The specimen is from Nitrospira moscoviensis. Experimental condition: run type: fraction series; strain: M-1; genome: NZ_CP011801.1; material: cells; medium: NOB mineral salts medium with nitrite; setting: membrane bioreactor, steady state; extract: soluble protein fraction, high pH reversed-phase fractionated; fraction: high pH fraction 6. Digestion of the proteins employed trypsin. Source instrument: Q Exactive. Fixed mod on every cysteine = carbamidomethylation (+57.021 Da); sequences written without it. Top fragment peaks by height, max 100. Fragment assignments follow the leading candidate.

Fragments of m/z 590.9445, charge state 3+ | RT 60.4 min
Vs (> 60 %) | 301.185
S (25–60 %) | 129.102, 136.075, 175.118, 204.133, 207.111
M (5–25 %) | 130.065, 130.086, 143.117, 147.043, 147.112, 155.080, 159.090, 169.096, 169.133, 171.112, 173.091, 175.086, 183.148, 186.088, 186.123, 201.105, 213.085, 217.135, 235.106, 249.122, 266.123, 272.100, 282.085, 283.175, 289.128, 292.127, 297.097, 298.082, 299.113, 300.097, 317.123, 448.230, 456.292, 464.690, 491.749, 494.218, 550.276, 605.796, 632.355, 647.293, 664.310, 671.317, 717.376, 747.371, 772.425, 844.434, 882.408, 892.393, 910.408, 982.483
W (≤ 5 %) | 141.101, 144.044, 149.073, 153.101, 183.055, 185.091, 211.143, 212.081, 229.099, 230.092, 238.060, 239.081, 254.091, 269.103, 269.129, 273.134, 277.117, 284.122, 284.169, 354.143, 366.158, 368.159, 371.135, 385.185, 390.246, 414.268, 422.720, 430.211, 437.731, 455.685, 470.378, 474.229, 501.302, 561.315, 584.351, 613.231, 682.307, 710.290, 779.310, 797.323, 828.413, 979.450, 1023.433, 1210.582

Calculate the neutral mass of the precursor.
Neutral mass = 3 × (m/z − 1.00728) = 1769.812 Da.

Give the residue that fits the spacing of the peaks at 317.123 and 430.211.
gap=113.088; residue=leucine or isoleucine (L/I); residue mass=113.084

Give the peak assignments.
{"y3": 301.185, "y1-H2O": 129.102, "y2": 204.133, "y1": 147.112, "y11++": 605.796, "y9++": 491.749, "y1-NH3": 130.086, "a2": 289.128, "b2": 317.123, "y3-H2O": 283.175, "imm. W": 159.090, "y2-H2O": 186.123, "y12++": 671.317, "y9": 982.483, "y7": 717.376, "b2-NH3": 300.097, "internal PMHQ": 494.218, "b2-H2O": 299.113, "internal PMH": 366.158, "b3": 430.211, "y4": 414.268, "y8-NH3": 828.413, "internal PMHQTD": 710.290, "y5": 501.302, "y11": 1210.582}

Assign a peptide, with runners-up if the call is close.
NW[Oxidation]LMPMHQTDSLPGK
Posterior probability: 0.98

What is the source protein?
Putative Nitrite oxidoreductase, alpha subunit (NITMOv2_4534, A0A0K2GIY8), residues 1059 to 1073; it is shared, with other genes numbering 3.

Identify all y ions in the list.
y1, y2, y3, y4, y5, y7, y9, y11 and y12.

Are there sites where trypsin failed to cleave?
No missed sites.